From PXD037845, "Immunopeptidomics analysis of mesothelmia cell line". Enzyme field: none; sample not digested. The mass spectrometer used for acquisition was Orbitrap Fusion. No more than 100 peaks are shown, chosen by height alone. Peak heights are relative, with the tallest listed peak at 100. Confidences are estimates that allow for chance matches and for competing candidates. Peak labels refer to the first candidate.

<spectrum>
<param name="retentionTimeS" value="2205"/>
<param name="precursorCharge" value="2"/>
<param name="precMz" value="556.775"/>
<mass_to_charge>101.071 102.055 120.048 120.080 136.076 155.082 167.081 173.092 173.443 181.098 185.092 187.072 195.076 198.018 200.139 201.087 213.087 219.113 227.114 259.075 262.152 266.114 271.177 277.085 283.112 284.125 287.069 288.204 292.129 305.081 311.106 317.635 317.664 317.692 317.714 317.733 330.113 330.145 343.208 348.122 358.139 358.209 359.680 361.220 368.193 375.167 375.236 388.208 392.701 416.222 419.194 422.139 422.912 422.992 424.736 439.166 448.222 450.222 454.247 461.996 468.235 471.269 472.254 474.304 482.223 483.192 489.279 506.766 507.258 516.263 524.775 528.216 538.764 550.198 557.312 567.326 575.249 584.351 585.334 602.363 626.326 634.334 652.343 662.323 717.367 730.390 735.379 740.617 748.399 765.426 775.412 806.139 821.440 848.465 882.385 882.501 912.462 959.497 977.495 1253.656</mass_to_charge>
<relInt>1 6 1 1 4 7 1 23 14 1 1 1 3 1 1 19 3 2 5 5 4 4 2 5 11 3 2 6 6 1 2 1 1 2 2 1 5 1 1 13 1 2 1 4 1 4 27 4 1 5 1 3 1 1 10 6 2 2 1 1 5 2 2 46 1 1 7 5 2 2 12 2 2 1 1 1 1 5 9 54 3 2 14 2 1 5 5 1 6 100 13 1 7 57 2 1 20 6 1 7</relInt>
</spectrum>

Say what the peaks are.
288.20 = y2 +RL, 375.24 = y3 +S, 474.30 = y4 +V, 602.36 = y5 +Q, 765.43 = y6 +Y, 912.46 = y7 +M(+15.99), 201.09 = b2 +AE, 348.12 = b3 +M(+15.99), 271.18 = y2-17, 358.21 = y3-17, 584.35 = y5-18, 585.33 = y5-17, 748.40 = y6-17, 848.47 = y7-64, 448.22 = y7-17^2, 284.13 = b3-64, 330.11 = b3-18, 575.25 = b5-64, 482.22 = b8-18^2, 173.09 = a2, 524.78 = precursor-64^2, 259.08 = internal EM(+15.99)-18, 277.09 = internal EM(+15.99), 283.11 = internal M(+15.99)Y-28, 292.13 = internal YQ, 311.11 = internal M(+15.99)Y, 343.21 = internal VSR, 439.17 = internal M(+15.99)YQ, 471.27 = internal QVSR, 101.07 = Q immonium, 102.06 = E immonium, 136.08 = Y immonium

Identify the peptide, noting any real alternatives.
* AEM(+15.99)YQVSRL (prob. 0.99)

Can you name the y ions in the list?
y2, y3, y4, y5, y6 and y7.

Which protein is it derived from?
Rho-related BTB domain-containing protein 3 (RHOBTB3, O94955), residues 498 to 506.